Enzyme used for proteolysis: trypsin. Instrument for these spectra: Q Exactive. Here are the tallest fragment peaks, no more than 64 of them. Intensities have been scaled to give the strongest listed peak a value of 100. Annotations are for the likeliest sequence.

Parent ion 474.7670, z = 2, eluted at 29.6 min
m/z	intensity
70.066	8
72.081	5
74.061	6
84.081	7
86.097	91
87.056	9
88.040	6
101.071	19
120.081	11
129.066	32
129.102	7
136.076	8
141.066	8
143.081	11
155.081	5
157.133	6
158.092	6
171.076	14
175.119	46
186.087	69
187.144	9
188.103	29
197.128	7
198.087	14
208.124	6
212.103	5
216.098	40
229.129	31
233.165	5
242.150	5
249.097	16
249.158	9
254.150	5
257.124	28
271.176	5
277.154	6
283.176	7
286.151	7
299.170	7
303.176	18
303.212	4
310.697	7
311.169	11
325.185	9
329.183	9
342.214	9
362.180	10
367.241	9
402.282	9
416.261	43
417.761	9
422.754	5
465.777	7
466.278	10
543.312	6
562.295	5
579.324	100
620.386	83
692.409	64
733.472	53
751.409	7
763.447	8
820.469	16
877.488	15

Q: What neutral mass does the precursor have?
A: In daltons, 947.519, from (m/z − 1.00728) × 2.

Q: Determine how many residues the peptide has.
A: It contains 9 residues.

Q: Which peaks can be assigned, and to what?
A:
y1: 175.12
y2: 303.18
y3: 416.26
y4: 579.32
y5: 692.41
y6: 763.45
y7: 820.47
y8: 877.49
b2: 129.07
b3: 186.09
b4: 257.12
y2-NH3: 286.15
y4-NH3: 562.30
a2: 101.07
a3: 158.09
a4: 229.13
internal LQ: 242.15
internal LY-CO: 249.16
internal LY: 277.15
internal GGAL: 299.17
immonium L/I: 86.10
immonium Y: 136.08

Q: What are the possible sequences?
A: AGGALYLQR - 99%

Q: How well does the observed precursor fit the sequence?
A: Calculation gives m/z 474.7667, hence an error of +0.6 ppm.

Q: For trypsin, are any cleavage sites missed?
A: No missed cleavages.